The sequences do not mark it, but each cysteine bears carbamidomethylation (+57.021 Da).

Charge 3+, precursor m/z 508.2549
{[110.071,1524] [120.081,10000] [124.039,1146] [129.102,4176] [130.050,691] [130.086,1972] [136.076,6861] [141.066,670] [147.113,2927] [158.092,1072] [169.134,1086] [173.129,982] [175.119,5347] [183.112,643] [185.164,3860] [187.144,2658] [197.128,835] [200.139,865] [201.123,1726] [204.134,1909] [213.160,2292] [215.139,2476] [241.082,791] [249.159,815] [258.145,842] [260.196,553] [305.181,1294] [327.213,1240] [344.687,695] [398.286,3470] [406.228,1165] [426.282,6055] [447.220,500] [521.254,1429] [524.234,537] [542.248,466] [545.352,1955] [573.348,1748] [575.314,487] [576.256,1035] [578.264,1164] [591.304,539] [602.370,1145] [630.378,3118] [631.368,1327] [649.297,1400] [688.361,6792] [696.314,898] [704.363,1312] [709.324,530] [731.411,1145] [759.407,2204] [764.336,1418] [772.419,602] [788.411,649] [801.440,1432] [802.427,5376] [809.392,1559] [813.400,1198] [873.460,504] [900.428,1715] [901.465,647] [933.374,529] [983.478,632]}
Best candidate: RIGVFGENEDTTGK (confidence 0.99)
Elemental formula: C64H103N19O24
Calculated mass: 1521.7423 Da
Precursor mass error: +0.4 ppm
Explained intensity: 40%
Backbone bonds with an ion: 11 of 13
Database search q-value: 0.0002
Protein: Calcium-transporting ATPase (410371, A0A7M7GXB9)
Observed mass: 1521.743 Da
Stretches of unproven order: R1-G3
What each peak is: y1 147.113, y2 204.134, y3 305.181, y4 406.228, y5 521.254, y7 764.336, b3 327.213, b4 426.282, b5 573.348, b6 630.378, b7 759.407, b8 873.460, y1-18 129.102, y1-17 130.086, y9-17 933.374, a4 398.286, a5 545.352, imm. F 120.081

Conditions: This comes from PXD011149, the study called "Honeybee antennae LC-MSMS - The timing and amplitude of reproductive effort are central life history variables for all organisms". The sample was prepared from Apis mellifera. The protease used was trypsin. These spectra were measured on Q Exactive.